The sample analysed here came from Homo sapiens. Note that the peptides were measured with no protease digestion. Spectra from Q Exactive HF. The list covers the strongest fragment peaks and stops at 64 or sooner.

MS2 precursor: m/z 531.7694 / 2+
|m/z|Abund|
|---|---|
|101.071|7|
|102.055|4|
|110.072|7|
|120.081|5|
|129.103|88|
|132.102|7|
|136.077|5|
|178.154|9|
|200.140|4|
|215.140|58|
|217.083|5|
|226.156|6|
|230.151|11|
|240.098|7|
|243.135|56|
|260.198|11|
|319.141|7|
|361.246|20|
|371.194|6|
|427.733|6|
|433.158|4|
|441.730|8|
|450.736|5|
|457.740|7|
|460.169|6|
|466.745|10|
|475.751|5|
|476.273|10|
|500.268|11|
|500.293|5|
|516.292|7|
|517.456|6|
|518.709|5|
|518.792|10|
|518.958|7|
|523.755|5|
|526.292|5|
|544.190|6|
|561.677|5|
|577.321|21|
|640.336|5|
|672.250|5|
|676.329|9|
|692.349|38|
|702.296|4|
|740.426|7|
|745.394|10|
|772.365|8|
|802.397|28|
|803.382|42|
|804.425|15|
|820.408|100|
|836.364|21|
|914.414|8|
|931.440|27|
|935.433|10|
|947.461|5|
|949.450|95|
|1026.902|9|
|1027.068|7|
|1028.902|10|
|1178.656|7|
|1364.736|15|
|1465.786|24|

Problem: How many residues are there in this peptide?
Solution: Length: 9 residues.

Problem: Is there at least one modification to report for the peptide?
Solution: Modifications to report: none.

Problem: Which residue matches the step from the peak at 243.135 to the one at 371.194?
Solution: For a gap of 128.059, the match is glutamine (Q), with residue mass 128.059.

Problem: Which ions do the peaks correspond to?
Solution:
Q immonium: 101.071
E immonium: 102.055
y1: 132.102
a2: 215.140
int DT: 217.083
int TK: 230.151
b2: 243.135
y2: 260.198
y3: 361.246
b3: 371.194
int DTDT: 433.158
int QDTD: 460.169
y4: 476.273
y5: 577.321
y6: 692.349
b6: 702.296
y7-H2O: 802.397
y7-NH3: 803.382
y7: 820.408
b8-NH3: 914.414
b8: 931.440
y8: 949.450

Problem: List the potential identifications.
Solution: IEQDTDTKI (secure, 99%)

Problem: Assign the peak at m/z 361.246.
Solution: For m/z 361.246, the assignment is y3: the last 3 residues (TKI), charge 1+.